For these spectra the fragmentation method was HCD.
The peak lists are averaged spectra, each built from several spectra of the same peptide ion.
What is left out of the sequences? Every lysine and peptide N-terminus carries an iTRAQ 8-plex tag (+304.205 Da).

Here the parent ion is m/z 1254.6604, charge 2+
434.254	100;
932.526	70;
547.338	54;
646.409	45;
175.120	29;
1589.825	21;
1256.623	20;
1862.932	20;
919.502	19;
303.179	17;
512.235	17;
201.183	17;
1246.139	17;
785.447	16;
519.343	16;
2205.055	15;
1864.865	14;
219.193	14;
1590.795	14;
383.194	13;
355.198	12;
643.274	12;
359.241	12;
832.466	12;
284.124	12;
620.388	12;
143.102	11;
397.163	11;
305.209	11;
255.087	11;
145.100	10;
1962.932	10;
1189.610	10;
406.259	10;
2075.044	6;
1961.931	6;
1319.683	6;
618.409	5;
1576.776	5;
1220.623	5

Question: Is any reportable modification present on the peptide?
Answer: No modifications to list.

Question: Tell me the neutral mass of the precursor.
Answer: Neutral mass = 2 × (m/z − 1.00728) = 2507.306 Da.

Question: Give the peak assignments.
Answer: 175.12 y1, 359.24 y3, 785.45 y7, 932.53 y8, 1189.61 y11, 1589.83 y15, 1862.93 y18, 1961.93 y19, 2075.04 y20, 434.25 b1, 547.34 b2, 646.41 b3, 919.50 b6, 1220.62 b9, 1319.68 b10, 1576.78 b13, 406.26 a1, 519.34 a2, 618.41 a3, 1246.14 parent-NH3++, 305.21 whole tag, 1962.93 y19 13C

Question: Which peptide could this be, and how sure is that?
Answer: ELVGTDATEVAADFPTVEALR
Estimated confidence: almost certain
Not ruled out: none

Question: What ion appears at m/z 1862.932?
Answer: The ion y18 accounts for m/z 1862.932: the last 18 residues (GTDATEVAADFPTVEALR), charge 1+.

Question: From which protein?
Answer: Molybdopterin synthase sulfur carrier subunit (moaD, P30748), residues 12 to 32.

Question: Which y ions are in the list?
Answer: y1, y3, y7, y8, y11, y15, y18, y19 and y20.

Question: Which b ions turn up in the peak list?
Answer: b1, b2, b3, b6, b9, b10 and b13.